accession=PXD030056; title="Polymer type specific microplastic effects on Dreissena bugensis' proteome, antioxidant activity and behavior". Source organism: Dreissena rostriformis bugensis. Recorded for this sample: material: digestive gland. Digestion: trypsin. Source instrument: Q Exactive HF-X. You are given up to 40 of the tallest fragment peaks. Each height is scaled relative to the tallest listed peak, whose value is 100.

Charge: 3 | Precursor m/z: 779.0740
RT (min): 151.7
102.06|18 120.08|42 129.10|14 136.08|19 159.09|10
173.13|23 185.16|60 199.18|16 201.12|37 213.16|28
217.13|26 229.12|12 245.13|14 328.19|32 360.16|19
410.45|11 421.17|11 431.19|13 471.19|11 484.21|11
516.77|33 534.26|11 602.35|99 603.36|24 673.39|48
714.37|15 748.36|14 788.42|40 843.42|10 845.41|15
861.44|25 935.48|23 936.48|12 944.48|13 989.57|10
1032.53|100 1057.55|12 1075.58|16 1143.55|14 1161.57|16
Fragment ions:
mz,ion
102.06,E immonium
120.08,F immonium
129.10,y1-H2O+
173.13,TV-CO internal
185.16,a2+
201.12,TV internal
213.16,b2+
217.13,PF-CO internal
229.12,DI internal
245.13,PF internal
328.19,b3+
360.16,PFD internal
421.17,GSEF internal
431.19,PFDA internal
516.77,y10++
602.35,y6+
673.39,y7+
714.37,b7+
788.42,y8+
843.42,b8-H2O+
861.44,b8+
935.48,y9+
1032.53,y10+
1057.55,b10-H2O+
1161.57,y11+
First choice: IVDIGSEFITVEPFDAPGSTLK [very strong]
PTMs: none
Precursor mass error: +0.3 ppm
Intensity explained: 79%
Cleavages seen: 10 of 21
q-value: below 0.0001
Protein match: Unconventional myosin-VI (DPMN_128365, A0A9D4JXB7)
Residues: 21-42
Observed mass: 2334.200 Da